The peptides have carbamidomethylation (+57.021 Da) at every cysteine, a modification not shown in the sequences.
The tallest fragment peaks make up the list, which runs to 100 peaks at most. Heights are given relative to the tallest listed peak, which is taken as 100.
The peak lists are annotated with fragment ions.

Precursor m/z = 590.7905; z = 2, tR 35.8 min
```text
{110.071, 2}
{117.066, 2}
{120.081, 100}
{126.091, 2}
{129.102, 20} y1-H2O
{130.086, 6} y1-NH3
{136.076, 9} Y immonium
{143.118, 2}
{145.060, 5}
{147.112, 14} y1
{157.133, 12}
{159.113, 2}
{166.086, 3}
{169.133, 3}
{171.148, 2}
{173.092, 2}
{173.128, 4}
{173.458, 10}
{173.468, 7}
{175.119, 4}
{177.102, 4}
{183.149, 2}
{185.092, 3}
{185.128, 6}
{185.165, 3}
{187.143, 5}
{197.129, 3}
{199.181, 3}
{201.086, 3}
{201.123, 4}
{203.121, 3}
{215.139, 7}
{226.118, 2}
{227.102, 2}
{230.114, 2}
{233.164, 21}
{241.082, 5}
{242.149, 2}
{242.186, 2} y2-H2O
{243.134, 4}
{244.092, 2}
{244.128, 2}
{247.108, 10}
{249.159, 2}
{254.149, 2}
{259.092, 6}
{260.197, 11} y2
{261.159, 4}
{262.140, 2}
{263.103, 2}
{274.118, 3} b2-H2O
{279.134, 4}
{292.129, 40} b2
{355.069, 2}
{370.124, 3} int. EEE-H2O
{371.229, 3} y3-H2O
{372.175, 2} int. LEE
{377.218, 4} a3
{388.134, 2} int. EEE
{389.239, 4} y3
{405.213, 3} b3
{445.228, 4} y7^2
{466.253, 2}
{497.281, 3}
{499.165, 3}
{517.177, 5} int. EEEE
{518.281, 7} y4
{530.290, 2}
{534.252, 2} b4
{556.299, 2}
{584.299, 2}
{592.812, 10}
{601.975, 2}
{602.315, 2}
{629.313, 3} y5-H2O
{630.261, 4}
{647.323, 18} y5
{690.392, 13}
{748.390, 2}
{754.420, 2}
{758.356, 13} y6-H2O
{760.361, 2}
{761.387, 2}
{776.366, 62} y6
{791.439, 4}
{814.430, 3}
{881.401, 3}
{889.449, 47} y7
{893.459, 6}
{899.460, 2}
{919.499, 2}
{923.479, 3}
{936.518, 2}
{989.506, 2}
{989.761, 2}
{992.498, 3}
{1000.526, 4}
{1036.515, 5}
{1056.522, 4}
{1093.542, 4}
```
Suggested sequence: QYLEEEELK [75%]
Precursor neutral mass: 1179.566 Da

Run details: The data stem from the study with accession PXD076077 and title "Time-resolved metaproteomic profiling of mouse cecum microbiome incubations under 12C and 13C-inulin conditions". Proteins were digested with trypsin. The instrument was Orbitrap Fusion, and the fragmentation method was HCD.